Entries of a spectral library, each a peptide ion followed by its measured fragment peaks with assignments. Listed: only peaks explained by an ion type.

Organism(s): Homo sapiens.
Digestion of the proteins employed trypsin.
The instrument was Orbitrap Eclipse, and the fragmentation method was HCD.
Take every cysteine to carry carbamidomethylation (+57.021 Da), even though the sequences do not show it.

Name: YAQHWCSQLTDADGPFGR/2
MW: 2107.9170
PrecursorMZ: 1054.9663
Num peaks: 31
136.074 6 Imm-Y
155.080 5 GP internal
175.117 6 y(1)
296.148 7 HW-CO internal
324.144 10 HW internal
363.169 6 b(3)
472.229 15 a(4)
476.263 5 y(4)
500.225 16 b(4)
516.254 7 y(5)-NH3
533.284 100 y(5)
648.313 6 y(6)
658.309 11 a(5)
686.305 13 b(5)
719.348 25 y(7)
834.368 7 y(8)
846.341 7 b(6)
873.885 14 y(15)(2+)
929.393 5 y(16)-NH3(2+)
935.416 11 y(9)
1045.956 6 parent-H2O(2+)
1046.451 8 parent-NH3(2+)
1048.509 8 y(10)
1061.418 5 b(8)
1174.489 4 b(9)
1176.568 5 y(11)
1263.584 12 y(12)
1390.577 6 b(11)
1423.624 32 y(13)
1576.625 9 b(13)
1609.694 25 y(14)
Conf.: 99%

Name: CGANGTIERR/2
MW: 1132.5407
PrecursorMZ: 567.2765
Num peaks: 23
133.043 33 a(1)
158.092 10 y(1)-NH3
175.119 92 y(1)
190.064 20 a(2)
218.059 69 b(2)
289.097 56 b(3)
313.210 11 y(2)-H2O
314.194 15 y(2)-NH3
331.220 39 y(2)
403.141 11 b(4)
414.718 8 y(7)-NH3(2+)
423.230 8 y(7)(2+)
443.238 18 y(3)-NH3
556.318 17 y(4)-NH3
558.271 39 parent-H2O(2+)
558.765 100 parent-NH3(2+)
657.355 12 y(5)-NH3
714.384 35 y(6)-NH3
731.412 10 y(6)
828.425 32 y(7)-NH3
899.459 16 y(8)-NH3
956.480 18 y(9)-NH3
959.430 18 b(9)
Conf.: 99%